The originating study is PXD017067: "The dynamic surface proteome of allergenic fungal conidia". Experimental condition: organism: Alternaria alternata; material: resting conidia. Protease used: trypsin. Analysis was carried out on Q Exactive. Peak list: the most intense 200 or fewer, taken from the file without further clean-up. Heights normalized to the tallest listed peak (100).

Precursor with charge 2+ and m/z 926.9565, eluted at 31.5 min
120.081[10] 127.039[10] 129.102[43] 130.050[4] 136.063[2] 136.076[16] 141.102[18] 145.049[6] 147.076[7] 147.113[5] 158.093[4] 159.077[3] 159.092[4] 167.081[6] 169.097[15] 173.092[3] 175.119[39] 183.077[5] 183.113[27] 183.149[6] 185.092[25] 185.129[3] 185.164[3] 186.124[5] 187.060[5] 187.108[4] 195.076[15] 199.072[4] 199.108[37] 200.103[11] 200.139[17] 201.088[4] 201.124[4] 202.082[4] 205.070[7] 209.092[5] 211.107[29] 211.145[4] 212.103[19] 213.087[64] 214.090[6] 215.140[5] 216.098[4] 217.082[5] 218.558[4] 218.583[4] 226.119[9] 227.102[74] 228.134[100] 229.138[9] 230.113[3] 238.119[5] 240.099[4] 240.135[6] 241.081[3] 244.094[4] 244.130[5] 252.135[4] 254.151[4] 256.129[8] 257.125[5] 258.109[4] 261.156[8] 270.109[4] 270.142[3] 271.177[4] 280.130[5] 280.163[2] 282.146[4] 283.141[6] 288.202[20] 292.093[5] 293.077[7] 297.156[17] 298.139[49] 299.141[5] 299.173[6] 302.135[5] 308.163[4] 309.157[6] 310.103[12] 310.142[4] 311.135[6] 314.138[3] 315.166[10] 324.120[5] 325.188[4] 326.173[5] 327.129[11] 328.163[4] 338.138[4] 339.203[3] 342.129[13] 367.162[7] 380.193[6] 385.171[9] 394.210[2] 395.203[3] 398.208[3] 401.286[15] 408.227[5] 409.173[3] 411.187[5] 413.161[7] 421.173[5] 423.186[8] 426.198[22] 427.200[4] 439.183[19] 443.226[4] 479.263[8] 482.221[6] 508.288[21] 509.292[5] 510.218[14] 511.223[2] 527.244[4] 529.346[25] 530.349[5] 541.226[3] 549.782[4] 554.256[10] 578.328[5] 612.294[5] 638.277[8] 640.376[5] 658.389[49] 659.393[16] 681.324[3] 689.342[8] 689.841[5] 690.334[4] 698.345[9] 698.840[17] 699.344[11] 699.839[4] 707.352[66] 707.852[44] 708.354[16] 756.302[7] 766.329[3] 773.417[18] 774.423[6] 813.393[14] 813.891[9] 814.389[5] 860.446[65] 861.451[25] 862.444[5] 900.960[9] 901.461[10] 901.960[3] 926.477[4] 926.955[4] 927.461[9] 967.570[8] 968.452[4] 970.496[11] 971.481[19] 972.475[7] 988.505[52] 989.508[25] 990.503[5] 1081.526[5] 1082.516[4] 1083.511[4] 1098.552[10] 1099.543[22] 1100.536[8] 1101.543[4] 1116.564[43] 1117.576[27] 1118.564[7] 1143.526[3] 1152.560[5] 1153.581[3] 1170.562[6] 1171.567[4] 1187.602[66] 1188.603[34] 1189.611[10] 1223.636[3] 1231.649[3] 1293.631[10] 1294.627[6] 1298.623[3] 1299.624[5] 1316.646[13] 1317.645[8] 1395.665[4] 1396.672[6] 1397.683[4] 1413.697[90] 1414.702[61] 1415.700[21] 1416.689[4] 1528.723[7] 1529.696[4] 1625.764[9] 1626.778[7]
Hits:
#1 INPDPEAQQSDEQLLR: 0.99
Calculated monoisotopic mass: 1851.8963 Da | Precursor mass error: +1.2 ppm | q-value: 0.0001 | Termini: one end was not made by the enzyme
Identified fragments:
ion	m/z
y1-17	158.093
internal-EA-28	173.092
y1	175.119
internal-EA-18	183.077
internal-PD-28	185.092
internal-PE-28	199.108
internal-AQ	200.103
a2	200.139
internal-EA	201.088
internal-PE-18	209.092
b2-17	211.107
internal-NP	212.103
internal-PD	213.087
internal-PD M+1	214.090
internal-QS	216.098
internal-PE	227.102
b2	228.134
b2 M+1	229.138
internal-EQ-28	230.113
internal-EQ-18	240.099
internal-QQ	257.125
internal-EQ	258.109
y2-17	271.177
internal-PEA-18	280.130
y2	288.202
internal-PEA	298.139
internal-PEA M+1	299.141
b3-17	308.163
internal-PDP	310.142
internal-DPE-18	324.120
b3	325.188
internal-NPD	327.129
internal-AQQ	328.163
internal-DPE	342.129
y3	401.286
b4-17	423.186
internal-PEAQ	426.198
internal-PEAQ M+1	427.200
internal-PDPE	439.183
internal-PDPEA	510.218
internal-PDPEA M+1	511.223
y4	529.346
y4 M+1	530.349
y9-18^2	549.782
internal-PEAQQ	554.256
internal-PDPEAQ	638.277
y5-18	640.376
y5	658.389
y5 M+1	659.393
y12-18^2	698.345
y12-17^2	698.840
y12-17^2 M+1	699.344
y12^2	707.352
y12^2 M+1	707.852
y12^2 M+2	708.354
y6	773.417
y6 M+1	774.423
y14^2	813.393
y14^2 M+1	813.891
y14^2 M+2	814.389
y7	860.446
y7 M+1	861.451
precursor^2	926.955
y8-18	970.496
y8-17	971.481
y8	988.505
y8 M+1	989.508
y8 M+2	990.503
y9-18	1098.552
y9-17	1099.543
y9	1116.564
y9 M+1	1117.576
y10	1187.602
y10 M+1	1188.603
y10 M+2	1189.611
y11-18	1298.623
y11-17	1299.624
y11	1316.646
y11 M+1	1317.645
y12-17	1396.672
y12-17 M+1	1397.683
y12	1413.697
y12 M+1	1414.702
y12 M+2	1415.700
y13	1528.723
y14	1625.764
y14 M+1	1626.778